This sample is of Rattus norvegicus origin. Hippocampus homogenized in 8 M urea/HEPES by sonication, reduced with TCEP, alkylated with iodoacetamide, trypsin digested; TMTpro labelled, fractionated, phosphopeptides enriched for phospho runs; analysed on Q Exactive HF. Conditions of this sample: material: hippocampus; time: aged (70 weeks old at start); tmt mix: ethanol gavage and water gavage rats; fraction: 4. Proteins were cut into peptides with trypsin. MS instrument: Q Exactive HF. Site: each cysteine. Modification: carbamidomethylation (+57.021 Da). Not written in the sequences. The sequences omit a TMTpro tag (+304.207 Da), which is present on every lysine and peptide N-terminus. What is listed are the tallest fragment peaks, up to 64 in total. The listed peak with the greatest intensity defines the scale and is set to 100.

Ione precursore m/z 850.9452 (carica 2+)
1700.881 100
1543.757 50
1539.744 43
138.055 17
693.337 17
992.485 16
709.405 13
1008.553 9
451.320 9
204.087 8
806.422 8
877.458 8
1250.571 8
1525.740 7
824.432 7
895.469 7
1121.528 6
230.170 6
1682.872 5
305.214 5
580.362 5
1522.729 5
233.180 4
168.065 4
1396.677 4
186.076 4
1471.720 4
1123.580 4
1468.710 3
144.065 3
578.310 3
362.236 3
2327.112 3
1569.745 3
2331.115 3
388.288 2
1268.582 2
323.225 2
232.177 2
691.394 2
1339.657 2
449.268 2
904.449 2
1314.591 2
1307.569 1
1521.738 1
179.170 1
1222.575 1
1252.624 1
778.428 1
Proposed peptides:
1. GSEDLADEEK | 0.99
Modified residues: only the fixed ones
Monoisotopic mass: 1699.8762 Da
Precursor error: -0.2 ppm
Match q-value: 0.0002
Protein match: RCG31229 (Tmem278, A6IUS3)
Precursor neutral mass: 1699.876 Da
Order taken from the database: none
Interpreted peaks:
- tag ion, 305.214
- b(1)+, 362.236
- b(2)+, 449.268
- y(1)+, 451.320
- b(3)+, 578.310
- y(2)+, 580.362
- y(3)-H2O+, 691.394
- b(4)+, 693.337
- y(3)+, 709.405
- a(5)+, 778.428
- b(5)+, 806.422
- y(4)+, 824.432
- b(6)+, 877.458
- y(5)+, 895.469
- b(7)+, 992.485
- y(6)+, 1008.553
- b(8)+, 1121.528
- y(7)+, 1123.580
- a(9)+, 1222.575
- b(9)+, 1250.571
- y(8)+, 1252.624
- y(9)+, 1339.657
- prec+, 1700.881